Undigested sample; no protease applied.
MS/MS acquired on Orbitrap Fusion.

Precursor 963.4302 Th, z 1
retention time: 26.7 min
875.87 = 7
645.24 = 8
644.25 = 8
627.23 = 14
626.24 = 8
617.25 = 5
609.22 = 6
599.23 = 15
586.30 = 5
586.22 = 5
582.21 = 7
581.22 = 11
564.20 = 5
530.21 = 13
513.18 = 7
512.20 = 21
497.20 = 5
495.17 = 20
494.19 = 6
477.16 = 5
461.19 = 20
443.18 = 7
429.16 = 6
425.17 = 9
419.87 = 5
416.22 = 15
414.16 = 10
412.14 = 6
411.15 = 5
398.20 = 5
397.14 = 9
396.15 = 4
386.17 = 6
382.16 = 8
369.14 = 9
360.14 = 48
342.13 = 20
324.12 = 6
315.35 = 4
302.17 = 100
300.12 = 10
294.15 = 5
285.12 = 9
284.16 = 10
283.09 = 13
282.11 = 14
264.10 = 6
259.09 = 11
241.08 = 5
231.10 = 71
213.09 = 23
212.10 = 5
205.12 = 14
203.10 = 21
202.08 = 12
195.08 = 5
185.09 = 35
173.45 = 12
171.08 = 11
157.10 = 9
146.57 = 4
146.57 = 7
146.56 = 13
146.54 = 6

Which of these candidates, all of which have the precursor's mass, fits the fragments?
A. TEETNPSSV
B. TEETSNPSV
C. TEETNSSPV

B; TEETSNPSV.

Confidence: confident
Peak labels: 157.10: internal-PS-CO, 185.09: internal-PS, 202.08: internal-SN, 203.10: a2, 205.12: y2, 212.10: internal-NP, 231.10: b2, 241.08: internal-EE-H2O, 259.09: internal-EE, 284.16: y3-H2O, 302.17: y3, 360.14: b3, 386.17: internal-SNPS, 398.20: y4-H2O, 416.22: y4, 443.18: b4-H2O, 461.19: b4, 530.21: b5-H2O, 644.25: b6-H2O, 645.24: b6-NH3